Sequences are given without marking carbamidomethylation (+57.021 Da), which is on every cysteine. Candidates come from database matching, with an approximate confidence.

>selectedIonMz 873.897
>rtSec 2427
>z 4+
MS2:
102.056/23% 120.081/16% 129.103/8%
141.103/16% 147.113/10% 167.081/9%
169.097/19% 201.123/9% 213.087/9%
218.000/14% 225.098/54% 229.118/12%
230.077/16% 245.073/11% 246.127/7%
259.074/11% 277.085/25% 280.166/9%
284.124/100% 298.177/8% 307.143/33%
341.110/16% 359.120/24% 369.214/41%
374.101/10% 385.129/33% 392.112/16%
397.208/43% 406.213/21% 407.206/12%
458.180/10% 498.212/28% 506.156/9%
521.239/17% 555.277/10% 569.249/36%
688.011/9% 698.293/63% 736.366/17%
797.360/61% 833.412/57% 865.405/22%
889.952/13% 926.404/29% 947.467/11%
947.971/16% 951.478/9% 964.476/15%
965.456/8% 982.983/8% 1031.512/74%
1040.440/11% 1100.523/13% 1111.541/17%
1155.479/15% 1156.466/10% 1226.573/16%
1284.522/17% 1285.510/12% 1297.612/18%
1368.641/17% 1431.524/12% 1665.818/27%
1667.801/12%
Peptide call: SHCIAEVENDEM(ox)PADLPSLAADFVESKDVCK
Probability: 99%
Elemental formula: C146H230N38O55S3; Theoretical neutral mass: 3491.5531 Da; Intensity explained: 89%; Bond coverage: 26 of 30; Order not fixed by the main ion series: S1-H2, P17-L19, S26-K27
Peak annotations:
| m/z | ion |
|---|---|
| 147.113 | y1 |
| 307.143 | y2 |
| 406.213 | y3 |
| 521.239 | y4 |
| 736.366 | y6 |
| 246.127 | y6³⁺ |
| 865.405 | y7 |
| 964.476 | y8 |
| 1111.541 | y9 |
| 1226.573 | y10 |
| 1297.612 | y11 |
| 1368.641 | y12 |
| 1665.818 | y15 |
| 833.412 | y15²⁺ |
| 889.952 | y16²⁺ |
| 947.467 | y17²⁺ |
| 982.983 | y18²⁺ |
| 1031.512 | y19²⁺ |
| 688.011 | y19³⁺ |
| 225.098 | b2 |
| 385.129 | b3 |
| 498.212 | b4 |
| 569.249 | b5 |
| 698.293 | b6 |
| 797.360 | b7 |
| 926.404 | b8 |
| 1040.440 | b9 |
| 1155.479 | b10 |
| 1284.522 | b11 |
| 129.103 | y1-H2O |
| 141.103 | int(PA-CO) |
| 169.097 | int(PA) |
| 201.123 | int(SL) |
| 229.118 | int(EV) |
| 230.077 | int(ND) |
| 259.074 | int(EM(ox)-H2O) |
| 277.085 | int(EM(ox)) |
| 280.166 | int(LPS-H2O) |
| 284.124 | int(PAD) |
| 298.177 | int(LPS) |
| 341.110 | int(END-H2O) |
| 359.120 | int(END) |
| 369.214 | int(PSLA) |
| 374.101 | int(DEM(ox)-H2O) |
| 392.112 | int(DEM(ox)) |
| 397.208 | int(PADL) |
| 506.156 | int(NDEM(ox)) |
| 555.277 | int(PSLAAD) |
| 102.056 | E immonium |
| 120.081 | F immonium |
| 947.971 | y17²⁺ 13C |

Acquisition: This sample is of Homo sapiens origin. Recorded for this sample: material: HDL from plasma; clinical group: hemodialysis, non-diabetic. Protease used: trypsin. Instrument used: Q Exactive.